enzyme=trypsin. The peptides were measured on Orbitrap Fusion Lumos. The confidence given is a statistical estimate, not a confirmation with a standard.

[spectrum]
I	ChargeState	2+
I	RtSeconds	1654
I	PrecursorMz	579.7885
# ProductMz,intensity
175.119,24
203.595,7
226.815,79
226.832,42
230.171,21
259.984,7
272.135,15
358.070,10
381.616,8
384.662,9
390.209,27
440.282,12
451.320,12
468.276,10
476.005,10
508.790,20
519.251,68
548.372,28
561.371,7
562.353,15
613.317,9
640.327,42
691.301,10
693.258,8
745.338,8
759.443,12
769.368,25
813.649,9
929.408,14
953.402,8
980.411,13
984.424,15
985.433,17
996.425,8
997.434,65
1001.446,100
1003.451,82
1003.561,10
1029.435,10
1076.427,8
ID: (+304.21)-YGDETNR
How sure: 80%
Other possibilities: other (prob. 20%)
Measured neutral mass: 1157.562 Da
Explained peaks: 519.251 is y4 | 640.327 is b3 | 390.209 is y3 | 769.368 is b4 | 175.119 is y1 | 272.135 is y2-17 | 440.282 is a1 | 468.276 is b1 | 691.301 is y6